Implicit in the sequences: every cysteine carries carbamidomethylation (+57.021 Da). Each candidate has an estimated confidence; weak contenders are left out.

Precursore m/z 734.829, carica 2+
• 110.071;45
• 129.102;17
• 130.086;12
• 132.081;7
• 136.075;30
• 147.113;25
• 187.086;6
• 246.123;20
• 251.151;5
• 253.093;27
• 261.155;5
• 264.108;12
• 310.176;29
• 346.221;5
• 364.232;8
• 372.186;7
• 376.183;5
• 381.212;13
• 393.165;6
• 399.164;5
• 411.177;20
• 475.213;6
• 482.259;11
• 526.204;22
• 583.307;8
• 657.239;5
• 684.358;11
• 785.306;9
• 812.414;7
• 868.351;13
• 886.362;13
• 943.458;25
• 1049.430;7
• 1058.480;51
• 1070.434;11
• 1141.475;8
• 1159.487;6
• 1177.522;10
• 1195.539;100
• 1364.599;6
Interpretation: SWHDMQTTTAYK (confident, 99%)
Modifications: none | Calculated monoisotopic mass: 1467.6453 Da | Intensity explained: 84% | Order taken from the database: S1-W2
Labelled peaks: 110.071 -> immonium H; 129.102 -> y1-18; 130.086 -> y1-17; 136.075 -> immonium Y; 147.113 -> y1; 246.123 -> a2; 253.093 -> internal HD; 310.176 -> y2; 381.212 -> y3; 393.165 -> b3-18; 411.177 -> b3; 482.259 -> y4; 526.204 -> b4; 583.307 -> y5; 657.239 -> b5; 684.358 -> y6; 785.306 -> b6; 812.414 -> y7; 943.458 -> y8; 1058.480 -> y9; 1070.434 -> b9-18; 1141.475 -> b10-18; 1159.487 -> b10; 1177.522 -> y10-18; 1195.539 -> y10; 1364.599 -> y11-17

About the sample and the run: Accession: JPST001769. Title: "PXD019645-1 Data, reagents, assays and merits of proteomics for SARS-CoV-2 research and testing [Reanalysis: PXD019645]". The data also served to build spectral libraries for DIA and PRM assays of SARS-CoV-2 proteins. The protease here was trypsin. Spectra from Orbitrap Fusion Lumos.